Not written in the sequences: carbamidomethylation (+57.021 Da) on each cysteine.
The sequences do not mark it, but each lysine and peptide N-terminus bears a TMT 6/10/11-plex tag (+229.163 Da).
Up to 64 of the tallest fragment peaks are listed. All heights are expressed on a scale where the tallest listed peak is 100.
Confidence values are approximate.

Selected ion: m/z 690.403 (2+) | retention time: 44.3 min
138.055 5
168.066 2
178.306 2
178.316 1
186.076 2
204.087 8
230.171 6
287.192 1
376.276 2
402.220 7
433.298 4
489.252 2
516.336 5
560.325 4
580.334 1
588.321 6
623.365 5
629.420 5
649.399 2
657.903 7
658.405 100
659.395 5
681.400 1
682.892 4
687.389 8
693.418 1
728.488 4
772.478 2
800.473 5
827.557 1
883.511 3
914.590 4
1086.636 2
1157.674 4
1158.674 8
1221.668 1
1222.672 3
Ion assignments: cleaved tag 230.171, b1 287.192, y1 376.276, b2 402.220, y2 433.298, b3 489.252, y3-CH4SO 516.336, a4 560.325, y3 580.334, b4 588.321, y4-CH4SO 629.420, p-CH4SO²⁺ 658.405, a5 659.395, p-H2O²⁺ 681.400, b5 687.389, y4 693.418, y5-CH4SO 728.488, a6 772.478, b6 800.473, y6-CH4SO 827.557, b7-CH4SO 883.511, y7-CH4SO 914.590
Suggested sequence: GDSVVLM[Oxidation]GK, probability 99%
Theoretical neutral mass: 1378.7896 Da
Matched intensity: 76%
Bond coverage: 8 of 8
Precursor neutral mass: 1378.791 Da
Residues the ladder does not order: none

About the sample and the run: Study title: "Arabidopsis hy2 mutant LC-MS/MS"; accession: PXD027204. The biological material was derived from Arabidopsis thaliana. Sample details: strain: Col-4; material: seedlings; genotype: wild type; medium: half-strength Murashige and Skoog, 1% sucrose, agar; fraction: 5. Cleavage enzyme: trypsin. MS/MS on Orbitrap Fusion Lumos, fragmentation by HCD.